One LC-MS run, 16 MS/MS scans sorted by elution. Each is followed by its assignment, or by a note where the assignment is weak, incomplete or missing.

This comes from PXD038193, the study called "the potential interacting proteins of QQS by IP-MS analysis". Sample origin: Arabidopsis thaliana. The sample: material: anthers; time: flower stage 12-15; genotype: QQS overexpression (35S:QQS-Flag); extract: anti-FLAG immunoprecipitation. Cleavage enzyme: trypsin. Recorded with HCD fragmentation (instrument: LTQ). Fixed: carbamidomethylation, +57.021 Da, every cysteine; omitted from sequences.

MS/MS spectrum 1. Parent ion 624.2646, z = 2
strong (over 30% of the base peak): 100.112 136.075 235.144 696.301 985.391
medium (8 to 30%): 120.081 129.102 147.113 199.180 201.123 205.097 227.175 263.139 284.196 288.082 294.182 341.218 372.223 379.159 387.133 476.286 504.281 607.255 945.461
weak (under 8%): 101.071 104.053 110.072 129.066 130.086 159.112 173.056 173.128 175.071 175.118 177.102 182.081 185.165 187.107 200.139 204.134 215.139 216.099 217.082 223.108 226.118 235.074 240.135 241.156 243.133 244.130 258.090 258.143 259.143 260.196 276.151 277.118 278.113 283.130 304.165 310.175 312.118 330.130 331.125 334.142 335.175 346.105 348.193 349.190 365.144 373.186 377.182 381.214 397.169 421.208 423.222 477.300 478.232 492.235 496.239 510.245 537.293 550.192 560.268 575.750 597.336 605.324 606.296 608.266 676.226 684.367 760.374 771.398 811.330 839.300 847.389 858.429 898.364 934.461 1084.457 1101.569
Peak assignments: 147.113 = y1 +K; 310.175 = y2 +Y; 696.301 = y5 +PCE; 811.330 = y6 +D; 898.364 = y7 +S; 985.391 = y8 +S; 1084.457 = y9 +V; 263.139 = b2 +YV; 129.102 = y1-18; 130.086 = y1-17; 421.208 = y3-18; 235.144 = a2; 387.133 = PCE internal; 550.192 = PCEY internal; 136.075 = Y immonium
Assignment: YVSSDPCEYK, probability 0.99
Apparently also in the isolation window: FGVSSSSPQPQK (2+, m/z 624.81): 205.097 = b2; 304.165 = b3; 372.223 = y3; 478.232 = b5; 597.336 = y5; 684.367 = y6; 771.398 = y7; 858.429 = y8; 945.461 = y9

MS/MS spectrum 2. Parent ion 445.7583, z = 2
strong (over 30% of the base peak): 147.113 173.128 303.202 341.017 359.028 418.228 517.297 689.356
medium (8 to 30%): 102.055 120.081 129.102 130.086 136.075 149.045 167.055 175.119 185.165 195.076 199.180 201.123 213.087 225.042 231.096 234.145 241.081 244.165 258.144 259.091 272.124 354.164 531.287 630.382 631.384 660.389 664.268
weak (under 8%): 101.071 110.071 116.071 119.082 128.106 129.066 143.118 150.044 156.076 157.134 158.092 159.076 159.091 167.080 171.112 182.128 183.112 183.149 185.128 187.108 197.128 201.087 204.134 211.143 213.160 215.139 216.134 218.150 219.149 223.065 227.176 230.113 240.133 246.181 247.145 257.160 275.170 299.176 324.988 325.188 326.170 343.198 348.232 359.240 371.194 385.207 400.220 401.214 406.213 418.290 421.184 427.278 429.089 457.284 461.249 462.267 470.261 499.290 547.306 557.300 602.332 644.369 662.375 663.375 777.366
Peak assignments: 147.113 = y1 +K; 204.134 = y2 +G; 531.287 = y5 +QAQ; 644.369 = y6 +L; 247.145 = b2 +VF; 129.102 = y1-18; 130.086 = y1-17; 187.108 = y2-17; 219.149 = a2; 101.071 = Q immonium; 120.081 = F immonium
Assignment: VFLQAQGK, probability 0.50

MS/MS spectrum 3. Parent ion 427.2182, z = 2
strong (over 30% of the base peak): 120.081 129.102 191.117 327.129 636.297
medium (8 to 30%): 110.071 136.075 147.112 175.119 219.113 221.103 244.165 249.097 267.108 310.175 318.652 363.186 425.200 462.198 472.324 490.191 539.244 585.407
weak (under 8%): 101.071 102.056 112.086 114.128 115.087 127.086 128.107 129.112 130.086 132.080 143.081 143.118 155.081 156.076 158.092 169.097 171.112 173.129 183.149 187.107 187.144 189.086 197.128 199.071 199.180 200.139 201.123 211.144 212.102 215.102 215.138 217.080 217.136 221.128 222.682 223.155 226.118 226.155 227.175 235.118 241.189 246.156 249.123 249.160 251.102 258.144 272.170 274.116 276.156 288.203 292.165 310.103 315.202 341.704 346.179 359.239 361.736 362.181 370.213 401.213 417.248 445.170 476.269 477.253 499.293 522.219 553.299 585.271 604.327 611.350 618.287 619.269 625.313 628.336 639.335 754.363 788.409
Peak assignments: 147.112 = y1 +K; 276.156 = y2 +E; 363.186 = y3 +S; 476.269 = y4 +L; 639.335 = y5 +Y; 754.363 = y6 +D; 215.102 = b2 +VD; 129.102 = y1-18; 130.086 = y1-17; 258.144 = y2-18; 187.107 = a2; 102.056 = E immonium; 136.075 = Y immonium
Assignment: VDYLSEK, probability 0.45; alternatively VDYISEK, probability 0.45
Mass alone cannot separate the I and L versions.

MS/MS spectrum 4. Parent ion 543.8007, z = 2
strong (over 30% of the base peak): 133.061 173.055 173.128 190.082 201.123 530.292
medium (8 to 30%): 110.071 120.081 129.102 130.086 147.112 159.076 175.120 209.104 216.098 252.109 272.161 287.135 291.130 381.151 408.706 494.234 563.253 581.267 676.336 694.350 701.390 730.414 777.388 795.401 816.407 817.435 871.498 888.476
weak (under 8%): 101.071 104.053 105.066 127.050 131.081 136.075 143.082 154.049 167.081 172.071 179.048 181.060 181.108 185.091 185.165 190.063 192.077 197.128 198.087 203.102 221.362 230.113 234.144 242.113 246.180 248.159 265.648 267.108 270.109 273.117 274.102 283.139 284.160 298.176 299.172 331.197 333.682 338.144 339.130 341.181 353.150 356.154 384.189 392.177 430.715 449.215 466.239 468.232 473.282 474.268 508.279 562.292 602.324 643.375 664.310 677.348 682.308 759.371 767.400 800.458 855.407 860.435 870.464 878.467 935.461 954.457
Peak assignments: 175.120 = y1 +R; 473.282 = y4 +ANL; 602.324 = y5 +E; 701.390 = y6 +V; 800.458 = y7 +V; 871.498 = y8 +A; 216.098 = b2 +SQ; 287.135 = b3 +A; 198.087 = b2-18; 270.109 = b3-17; 101.071 = Q immonium
Assignment: SQAVVEANLR, probability 0.90

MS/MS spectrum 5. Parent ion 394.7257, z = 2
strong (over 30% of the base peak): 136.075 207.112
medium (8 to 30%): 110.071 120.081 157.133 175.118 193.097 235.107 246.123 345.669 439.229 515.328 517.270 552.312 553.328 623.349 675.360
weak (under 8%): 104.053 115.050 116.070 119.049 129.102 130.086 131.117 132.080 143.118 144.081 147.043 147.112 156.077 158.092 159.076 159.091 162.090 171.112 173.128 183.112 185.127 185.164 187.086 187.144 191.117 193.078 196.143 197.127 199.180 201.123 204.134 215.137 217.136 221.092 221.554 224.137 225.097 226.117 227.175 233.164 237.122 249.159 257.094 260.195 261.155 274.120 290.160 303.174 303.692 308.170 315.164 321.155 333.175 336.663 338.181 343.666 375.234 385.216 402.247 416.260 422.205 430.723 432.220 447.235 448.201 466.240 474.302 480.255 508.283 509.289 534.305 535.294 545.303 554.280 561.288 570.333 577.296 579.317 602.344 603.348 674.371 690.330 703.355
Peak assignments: 175.118 = y1 +R; 416.260 = y4 +GIA; 515.328 = y5 +V; 675.360 = y6 +C; 338.181 = y6^2; 274.120 = b2 +IC; 158.092 = y1-17; 246.123 = a2
Assignment: ICVGIAR, probability 0.90

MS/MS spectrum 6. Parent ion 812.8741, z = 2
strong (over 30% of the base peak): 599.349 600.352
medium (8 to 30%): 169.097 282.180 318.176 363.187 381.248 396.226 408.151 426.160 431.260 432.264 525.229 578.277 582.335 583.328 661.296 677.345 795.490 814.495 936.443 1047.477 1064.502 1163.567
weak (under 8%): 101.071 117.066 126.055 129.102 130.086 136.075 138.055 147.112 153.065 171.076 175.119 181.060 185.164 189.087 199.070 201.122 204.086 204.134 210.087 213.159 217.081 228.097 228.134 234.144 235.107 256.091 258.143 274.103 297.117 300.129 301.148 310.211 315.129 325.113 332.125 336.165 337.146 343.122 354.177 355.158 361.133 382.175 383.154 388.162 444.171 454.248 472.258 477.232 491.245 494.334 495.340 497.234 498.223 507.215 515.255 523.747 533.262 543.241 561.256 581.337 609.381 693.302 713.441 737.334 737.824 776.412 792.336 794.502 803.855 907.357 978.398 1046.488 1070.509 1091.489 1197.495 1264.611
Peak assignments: 147.112 = y1 +K; 363.187 = y3 +SE; 491.245 = y4 +Q; 578.277 = y5 +S; 677.345 = y6 +V; 776.412 = y7 +V; 936.443 = y8 +C; 1064.502 = y9 +Q; 1163.567 = y10 +V; 1264.611 = y11 +T; 217.081 = b2 +ES; 274.103 = b3 +G; 361.133 = b4 +S; 1047.477 = b10; 129.102 = y1-18; 130.086 = y1-17; 258.143 = y2-18; 1046.488 = y9-18; 523.747 = y9-18^2; 199.070 = b2-18; 256.091 = b3-18; 343.122 = b4-18; 444.171 = b5-18; 543.241 = b6-18; 189.087 = a2; 388.162 = VQC internal; 101.071 = Q immonium
Assignment: ESGSTVQCVVSQSEK, probability 0.99

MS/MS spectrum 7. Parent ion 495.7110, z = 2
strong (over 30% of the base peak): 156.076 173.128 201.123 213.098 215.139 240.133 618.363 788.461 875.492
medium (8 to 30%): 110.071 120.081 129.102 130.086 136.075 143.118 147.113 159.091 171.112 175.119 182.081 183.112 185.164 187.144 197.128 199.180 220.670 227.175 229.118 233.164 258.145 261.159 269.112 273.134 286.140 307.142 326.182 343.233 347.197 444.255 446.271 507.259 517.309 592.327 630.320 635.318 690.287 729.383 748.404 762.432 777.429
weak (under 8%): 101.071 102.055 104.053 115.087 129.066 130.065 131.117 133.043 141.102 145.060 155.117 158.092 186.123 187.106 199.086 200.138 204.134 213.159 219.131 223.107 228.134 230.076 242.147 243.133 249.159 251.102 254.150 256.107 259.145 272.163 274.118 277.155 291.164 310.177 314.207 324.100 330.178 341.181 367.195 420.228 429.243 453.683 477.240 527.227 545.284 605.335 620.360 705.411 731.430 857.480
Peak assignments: 147.113 = y1 +K; 204.134 = y2 +G; 367.195 = y3 +Y; 527.227 = y4 +C; 690.287 = y5 +Y; 129.102 = y1-18; 130.086 = y1-17; 186.123 = y2-18; 187.106 = y2-17; 273.134 = a2; 133.043 = C(cam) immonium; 136.075 = Y immonium; 159.091 = W immonium
Assignment: NWYCYGK, probability 0.90

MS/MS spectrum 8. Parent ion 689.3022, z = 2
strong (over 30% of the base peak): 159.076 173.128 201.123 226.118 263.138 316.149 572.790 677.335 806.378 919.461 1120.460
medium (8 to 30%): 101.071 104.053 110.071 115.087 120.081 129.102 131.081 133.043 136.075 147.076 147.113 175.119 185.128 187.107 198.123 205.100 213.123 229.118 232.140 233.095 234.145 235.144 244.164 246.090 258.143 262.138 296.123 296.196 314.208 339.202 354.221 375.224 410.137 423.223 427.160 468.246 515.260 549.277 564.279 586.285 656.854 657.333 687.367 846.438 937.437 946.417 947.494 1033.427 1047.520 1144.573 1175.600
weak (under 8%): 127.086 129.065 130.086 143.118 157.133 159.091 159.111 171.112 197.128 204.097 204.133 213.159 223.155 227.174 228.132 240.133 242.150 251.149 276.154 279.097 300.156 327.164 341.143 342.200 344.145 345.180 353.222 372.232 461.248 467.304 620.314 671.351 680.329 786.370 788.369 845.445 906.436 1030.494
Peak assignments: 147.113 = y1 +K; 276.154 = y2 +E; 423.223 = y3 +F; 586.285 = y4 +Y; 786.370 = y6 +EA; 1033.427 = y8 +SC; 1120.460 = y9 +S; 159.076 = b2 +SA; 258.143 = b3 +V; 345.180 = b4 +S; 129.102 = y1-18; 130.086 = y1-17; 240.133 = b3-18; 327.164 = b4-18; 131.081 = a2; 120.081 = F immonium; 133.043 = C(cam) immonium; 136.075 = Y immonium
Assignment: SAVSSCEAYFEK, probability 0.99

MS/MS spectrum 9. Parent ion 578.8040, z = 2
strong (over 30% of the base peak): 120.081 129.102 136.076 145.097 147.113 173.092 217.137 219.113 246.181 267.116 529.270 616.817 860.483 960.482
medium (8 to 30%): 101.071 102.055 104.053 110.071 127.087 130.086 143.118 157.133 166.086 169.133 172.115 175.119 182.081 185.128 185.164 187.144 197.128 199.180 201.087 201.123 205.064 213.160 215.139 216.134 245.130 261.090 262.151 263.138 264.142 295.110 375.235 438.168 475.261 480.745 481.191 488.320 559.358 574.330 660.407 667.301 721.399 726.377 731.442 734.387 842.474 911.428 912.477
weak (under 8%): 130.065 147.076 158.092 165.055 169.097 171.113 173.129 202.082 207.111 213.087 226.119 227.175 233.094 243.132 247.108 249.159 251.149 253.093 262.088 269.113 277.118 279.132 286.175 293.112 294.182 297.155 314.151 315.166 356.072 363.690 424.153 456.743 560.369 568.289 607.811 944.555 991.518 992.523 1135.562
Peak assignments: 147.113 = y1 +K; 246.181 = y2 +V; 726.377 = y6; 363.690 = y6^2; 912.477 = y8 +SV; 456.743 = y8^2; 245.130 = b2 +MI; 568.289 = b5 +SVH; 911.428 = b8 +DLD; 129.102 = y1-18; 130.086 = y1-17; 314.151 = b3-18; 217.137 = a2; 104.053 = M immonium; 110.071 = H immonium
Assignment: MISVHDLDVK, probability 0.98
Apparently also in the isolation window: VPPEVMESIR (2+, m/z 578.81): 175.119 = y1; 197.128 = b2; 294.182 = b3; 375.235 = y3; 734.387 = y6; 960.482 = y8

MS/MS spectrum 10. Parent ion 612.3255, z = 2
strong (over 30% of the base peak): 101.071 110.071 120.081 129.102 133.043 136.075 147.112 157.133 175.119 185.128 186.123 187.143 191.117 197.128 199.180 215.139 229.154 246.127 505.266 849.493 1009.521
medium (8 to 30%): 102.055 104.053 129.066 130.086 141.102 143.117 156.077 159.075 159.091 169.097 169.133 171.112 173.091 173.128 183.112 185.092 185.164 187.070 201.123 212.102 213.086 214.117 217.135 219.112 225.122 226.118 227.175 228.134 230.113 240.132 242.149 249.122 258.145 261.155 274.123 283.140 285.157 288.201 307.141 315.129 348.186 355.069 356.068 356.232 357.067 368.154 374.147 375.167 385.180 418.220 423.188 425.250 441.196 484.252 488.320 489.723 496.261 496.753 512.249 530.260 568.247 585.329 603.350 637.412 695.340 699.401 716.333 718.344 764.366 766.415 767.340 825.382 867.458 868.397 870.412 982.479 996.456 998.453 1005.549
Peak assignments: 175.119 = y1 +R; 637.412 = y5; 849.493 = y7 +PD; 425.250 = y7^2; 1009.521 = y8 +C; 505.266 = y8^2; 215.139 = b2 +TI; 375.167 = b3 +C; 496.261 = y8-18^2; 496.753 = y8-17^2; 197.128 = b2-18; 187.143 = a2; 110.071 = H immonium; 133.043 = C(cam) immonium
Assignment: TICPDLHIVR, probability 0.85
Apparently also in the isolation window: LAGATADVHCYDVLSNK (3+, m/z 611.97): 147.112 = y1; 185.128 = b2; 242.149 = b3; 261.155 = y2; 348.186 = y3; 996.456 = b10; 998.453 = y8

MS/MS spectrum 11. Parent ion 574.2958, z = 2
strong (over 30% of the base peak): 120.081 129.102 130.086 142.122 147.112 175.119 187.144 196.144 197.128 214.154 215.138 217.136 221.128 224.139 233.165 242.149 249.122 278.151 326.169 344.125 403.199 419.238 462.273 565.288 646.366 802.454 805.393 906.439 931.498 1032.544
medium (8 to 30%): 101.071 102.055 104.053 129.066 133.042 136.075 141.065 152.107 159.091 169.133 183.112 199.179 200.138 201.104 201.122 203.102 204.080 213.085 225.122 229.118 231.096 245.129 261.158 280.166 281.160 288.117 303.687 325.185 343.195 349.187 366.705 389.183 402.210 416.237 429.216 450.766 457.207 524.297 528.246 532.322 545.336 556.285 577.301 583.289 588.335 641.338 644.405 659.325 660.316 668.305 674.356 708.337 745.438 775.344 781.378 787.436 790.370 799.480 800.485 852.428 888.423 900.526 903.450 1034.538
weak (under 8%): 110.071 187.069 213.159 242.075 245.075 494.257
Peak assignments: 147.112 = y1 +K; 278.151 = y2 +M; 349.187 = y3 +A; 462.273 = y4 +L; 577.301 = y5 +D; 708.337 = y6 +M; 805.393 = y7 +P; 403.199 = y7^2; 906.439 = y8 +T; 242.149 = b2 +QL; 343.195 = b3 +T; 129.102 = y1-18; 130.086 = y1-17; 888.423 = y8-18; 224.139 = b2-18; 225.122 = b2-17; 325.185 = b3-18; 326.169 = b3-17; 668.305 = b6-18; 781.378 = b7-18; 852.428 = b8-18; 101.071 = a1; 214.154 = a2; 565.288 = prec-18^2; 344.125 = PMD internal; 457.207 = PMDL internal; 528.246 = PMDLA internal; 104.053 = M immonium
Assignment: QLTPMDLAMK, probability 0.99
Apparently also in the isolation window: ITEGVNLPFR (2+, m/z 573.32): 175.119 = y1; 215.138 = b2; 419.238 = y3; 532.322 = y4; 646.366 = y5; 802.454 = y7; 931.498 = y8; 1032.544 = y9

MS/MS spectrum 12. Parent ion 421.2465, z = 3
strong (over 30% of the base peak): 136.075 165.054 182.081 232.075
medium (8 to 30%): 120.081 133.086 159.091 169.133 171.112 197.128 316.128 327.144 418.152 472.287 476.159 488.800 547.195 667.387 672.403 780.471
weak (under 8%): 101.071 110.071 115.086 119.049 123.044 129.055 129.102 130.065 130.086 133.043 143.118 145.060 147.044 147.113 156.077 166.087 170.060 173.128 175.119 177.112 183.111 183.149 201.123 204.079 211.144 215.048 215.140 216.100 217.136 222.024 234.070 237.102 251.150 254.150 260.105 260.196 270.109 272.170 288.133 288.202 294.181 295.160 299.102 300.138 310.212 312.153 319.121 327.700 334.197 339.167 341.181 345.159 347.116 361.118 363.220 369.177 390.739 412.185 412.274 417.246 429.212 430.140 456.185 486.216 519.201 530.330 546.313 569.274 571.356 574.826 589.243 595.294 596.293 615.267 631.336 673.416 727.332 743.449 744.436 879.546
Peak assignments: 175.119 = y1 +R; 288.202 = y2 +L; 417.246 = y3 +E; 530.330 = y4 +I; 667.387 = y5 +H; 334.197 = y5^2; 780.471 = y6 +L; 390.739 = y6^2; 879.546 = y7 +V; 488.800 = y8^2 +P; 546.313 = y9^2 +D; 574.826 = y10^2 +G; 171.112 = b2 +IG; 143.118 = a2; 110.071 = H immonium
Assignment: IGDPVLHIELR, probability 0.90

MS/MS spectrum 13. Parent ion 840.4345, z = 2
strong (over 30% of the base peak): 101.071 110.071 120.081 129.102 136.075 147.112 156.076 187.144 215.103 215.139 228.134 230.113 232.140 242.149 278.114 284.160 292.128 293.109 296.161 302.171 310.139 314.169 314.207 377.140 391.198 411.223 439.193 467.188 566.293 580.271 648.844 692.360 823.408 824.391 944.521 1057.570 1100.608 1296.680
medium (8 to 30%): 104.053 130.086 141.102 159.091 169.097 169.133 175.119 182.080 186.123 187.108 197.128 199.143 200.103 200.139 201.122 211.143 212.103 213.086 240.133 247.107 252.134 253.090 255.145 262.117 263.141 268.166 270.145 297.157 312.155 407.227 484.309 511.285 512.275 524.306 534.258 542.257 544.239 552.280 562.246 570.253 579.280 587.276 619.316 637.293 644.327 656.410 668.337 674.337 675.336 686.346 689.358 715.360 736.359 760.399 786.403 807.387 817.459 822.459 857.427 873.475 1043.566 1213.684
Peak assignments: 175.119 = y1 +R; 232.140 = y2 +G; 689.358 = y7; 760.399 = y8 +A; 873.475 = y9 +I; 944.521 = y10 +A; 1043.566 = y11 +V; 1100.608 = y12 +G; 1213.684 = y13 +I; 215.103 = b2 +VD; 467.188 = b4 +DH; 580.271 = b5 +I; 637.293 = b6 +G; 736.359 = b7 +V; 807.387 = b8 +A; 187.108 = a2; 439.193 = a4; 552.280 = a5; 110.071 = H immonium
Assignment: VDDHIGVAIAGLTADGR, probability 0.90

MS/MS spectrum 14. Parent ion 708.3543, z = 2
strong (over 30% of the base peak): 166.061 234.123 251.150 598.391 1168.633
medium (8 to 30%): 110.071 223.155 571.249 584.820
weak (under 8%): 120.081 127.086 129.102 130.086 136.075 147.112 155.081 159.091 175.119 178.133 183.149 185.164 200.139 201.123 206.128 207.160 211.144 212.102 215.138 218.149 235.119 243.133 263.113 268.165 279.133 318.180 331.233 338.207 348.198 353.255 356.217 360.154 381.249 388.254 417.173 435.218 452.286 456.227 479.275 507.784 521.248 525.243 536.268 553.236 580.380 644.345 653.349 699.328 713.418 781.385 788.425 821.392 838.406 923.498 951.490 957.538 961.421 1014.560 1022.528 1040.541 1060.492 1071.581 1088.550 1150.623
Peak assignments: 147.112 = y1 +K; 435.218 = y4 +SSN; 536.268 = y5 +T; 699.328 = y6 +Y; 961.421 = y8 +DF; 1060.492 = y9 +V; 243.133 = b2 +EL; 356.217 = b3 +L; 129.102 = y1-18; 130.086 = y1-17; 338.207 = b3-18; 215.138 = a2; 120.081 = F immonium; 136.075 = Y immonium
Assignment: ELLVDFYTSSNK, probability 0.90

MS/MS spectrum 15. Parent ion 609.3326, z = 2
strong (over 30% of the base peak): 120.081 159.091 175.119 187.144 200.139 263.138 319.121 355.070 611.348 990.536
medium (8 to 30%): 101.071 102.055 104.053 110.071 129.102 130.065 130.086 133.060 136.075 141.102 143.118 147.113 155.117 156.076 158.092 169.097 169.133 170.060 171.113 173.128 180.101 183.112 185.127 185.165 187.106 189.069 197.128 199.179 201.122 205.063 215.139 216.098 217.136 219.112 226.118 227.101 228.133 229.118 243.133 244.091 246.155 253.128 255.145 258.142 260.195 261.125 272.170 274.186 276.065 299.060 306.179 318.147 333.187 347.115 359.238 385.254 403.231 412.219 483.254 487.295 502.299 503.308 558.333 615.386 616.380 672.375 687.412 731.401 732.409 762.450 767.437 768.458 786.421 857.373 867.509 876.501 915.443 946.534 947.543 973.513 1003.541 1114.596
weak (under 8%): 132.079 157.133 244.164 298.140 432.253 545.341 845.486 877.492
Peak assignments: 175.119 = y1 +R; 274.186 = y2 +V; 403.231 = y3 +E; 502.299 = y4 +V; 615.386 = y5 +L; 762.450 = y6 +F; 876.501 = y7 +N; 990.536 = y8 +N; 228.133 = b2 +NL; 158.092 = y1-17; 973.513 = y8-17; 200.139 = a2; 102.055 = E immonium; 120.081 = F immonium
Assignment: NLNNFLVEVR, probability 0.99

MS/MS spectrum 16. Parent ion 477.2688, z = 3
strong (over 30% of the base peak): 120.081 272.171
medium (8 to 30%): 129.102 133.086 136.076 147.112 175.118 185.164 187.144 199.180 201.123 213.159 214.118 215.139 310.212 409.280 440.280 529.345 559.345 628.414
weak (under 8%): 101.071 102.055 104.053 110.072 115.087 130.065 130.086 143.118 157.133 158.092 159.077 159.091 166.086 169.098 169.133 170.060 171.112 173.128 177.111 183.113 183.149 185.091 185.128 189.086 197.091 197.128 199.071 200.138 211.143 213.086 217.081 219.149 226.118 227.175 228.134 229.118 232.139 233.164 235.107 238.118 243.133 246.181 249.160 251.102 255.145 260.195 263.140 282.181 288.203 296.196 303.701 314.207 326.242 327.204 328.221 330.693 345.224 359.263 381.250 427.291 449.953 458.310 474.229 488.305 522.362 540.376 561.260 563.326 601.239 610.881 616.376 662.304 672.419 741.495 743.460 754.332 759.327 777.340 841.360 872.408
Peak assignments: 175.118 = y1 +R; 272.171 = y2 +P; 474.229 = y4 +SD; 561.260 = y5 +S; 662.304 = y6 +T; 777.340 = y7 +D; 213.159 = b2 +VL; 326.242 = b3 +L; 427.291 = b4 +T; 540.376 = b5 +I; 158.092 = y1-17; 255.145 = y2-17; 759.327 = y7-18; 872.408 = y8-18; 409.280 = b4-18; 522.362 = b5-18; 185.164 = a2; 310.212 = LLT-18 internal; 328.221 = LLT internal
Assignment: VLLTILDTSSDPR, probability 0.99